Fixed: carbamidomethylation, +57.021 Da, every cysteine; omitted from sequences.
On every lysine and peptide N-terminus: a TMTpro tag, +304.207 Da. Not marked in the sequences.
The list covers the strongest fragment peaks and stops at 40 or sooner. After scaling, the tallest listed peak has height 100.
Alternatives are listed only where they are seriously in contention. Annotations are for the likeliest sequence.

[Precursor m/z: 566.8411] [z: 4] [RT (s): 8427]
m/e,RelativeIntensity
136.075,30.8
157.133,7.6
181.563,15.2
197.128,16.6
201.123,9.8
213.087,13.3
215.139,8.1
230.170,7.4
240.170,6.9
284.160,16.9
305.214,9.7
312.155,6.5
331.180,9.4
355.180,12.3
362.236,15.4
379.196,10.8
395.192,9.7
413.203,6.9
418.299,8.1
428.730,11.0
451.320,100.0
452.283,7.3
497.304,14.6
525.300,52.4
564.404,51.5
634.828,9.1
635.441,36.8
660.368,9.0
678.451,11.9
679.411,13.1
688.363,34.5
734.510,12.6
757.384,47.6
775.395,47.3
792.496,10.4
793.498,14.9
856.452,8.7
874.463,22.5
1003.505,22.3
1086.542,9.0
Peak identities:
136.075	imm(Y)
197.128	internal-TL-H2O
201.123	internal-TV
215.139	internal-TL
305.214	intact tag
362.236	b_1+
451.320	y_1+
497.304	a_2+
525.300	b_2+
564.404	y_2+
635.441	y_3+
660.368	a_3+
688.363	b_3+
734.510	y_4+
757.384	b_4-H2O+
775.395	b_4+
856.452	b_5-H2O+
874.463	b_5+
1003.505	b_6+
1086.542	b_7-H2O+
Proposed peptides:
- GYYSVETVTLLVALK	99%
PTMs: only the fixed ones | Calculated monoisotopic mass: 2263.3325 Da | Error: +1.2 ppm | Cleavages seen: 10 of 14 | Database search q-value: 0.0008 | Order not shown by the fragments: T7-L11

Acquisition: The sample was sourced from Homo sapiens. Sample details: strain: HEK293T; material: cell lysate; extract: DBIA-labelled cysteine peptides, streptavidin enrichment. Proteolysis was carried out with trypsin. Run on Orbitrap Eclipse, fragmented with HCD.